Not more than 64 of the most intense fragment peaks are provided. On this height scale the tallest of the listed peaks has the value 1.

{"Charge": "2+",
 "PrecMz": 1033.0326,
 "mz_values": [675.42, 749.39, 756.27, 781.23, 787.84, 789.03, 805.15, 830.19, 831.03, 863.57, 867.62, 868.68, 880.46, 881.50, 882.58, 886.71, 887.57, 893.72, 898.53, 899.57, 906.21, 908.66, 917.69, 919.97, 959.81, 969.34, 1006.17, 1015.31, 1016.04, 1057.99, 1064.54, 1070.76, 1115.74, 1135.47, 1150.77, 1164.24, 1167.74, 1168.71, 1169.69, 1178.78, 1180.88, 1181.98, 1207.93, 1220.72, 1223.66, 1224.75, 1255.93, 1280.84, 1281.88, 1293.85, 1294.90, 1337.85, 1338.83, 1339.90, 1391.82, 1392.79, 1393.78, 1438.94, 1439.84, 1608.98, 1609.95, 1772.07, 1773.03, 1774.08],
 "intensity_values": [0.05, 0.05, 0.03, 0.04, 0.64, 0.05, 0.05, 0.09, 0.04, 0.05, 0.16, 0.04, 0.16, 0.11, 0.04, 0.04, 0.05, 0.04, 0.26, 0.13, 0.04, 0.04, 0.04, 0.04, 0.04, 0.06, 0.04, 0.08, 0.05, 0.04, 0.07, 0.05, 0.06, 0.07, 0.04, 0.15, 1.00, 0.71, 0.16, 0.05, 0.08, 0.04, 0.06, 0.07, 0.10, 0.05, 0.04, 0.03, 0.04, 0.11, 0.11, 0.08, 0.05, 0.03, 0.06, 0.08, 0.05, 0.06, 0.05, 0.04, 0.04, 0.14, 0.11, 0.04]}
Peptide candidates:
- EVAAQQTGLPPANLWQVDK (confidence 0.90)
Molecular formula: C92H145N25O29; Calculated mass: 2064.0640 Da; Precursor mass error: -6.5 ppm; Explained intensity: 41%; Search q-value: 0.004; Source protein: Chloroplast sulfate-binding protein (Sbp, Q6QJE0); Precursor neutral mass: 2064.051 Da; Order not shown by the fragments: E1-Q6, P11-L14, W15-K19
Ion assignments: 675.42 y5, 880.46 b9-H2O, 898.53 b9, 899.57 b9 isotope, 1070.76 y9, 1150.77 y10-NH3, 1167.74 y10, 1168.71 y10 isotope, 1280.84 y11, 1281.88 y11 isotope, 1337.85 y12, 1338.83 y12 isotope, 1438.94 y13, 1439.84 y13 isotope

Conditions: The specimen is from Chlamydomonas reinhardtii. Sample conditions: run type: fraction series; strain: UTEX 2337 (cell wall-less); material: whole cells; extract: nuclear extract (CelLytic PN kit); method: size exclusion fractionation (BioSep-SEC-s4000), Orbitrap Fusion; fraction: 34. Proteolysis was carried out with trypsin. Expect fragment mass errors of up to 0.5 m/z.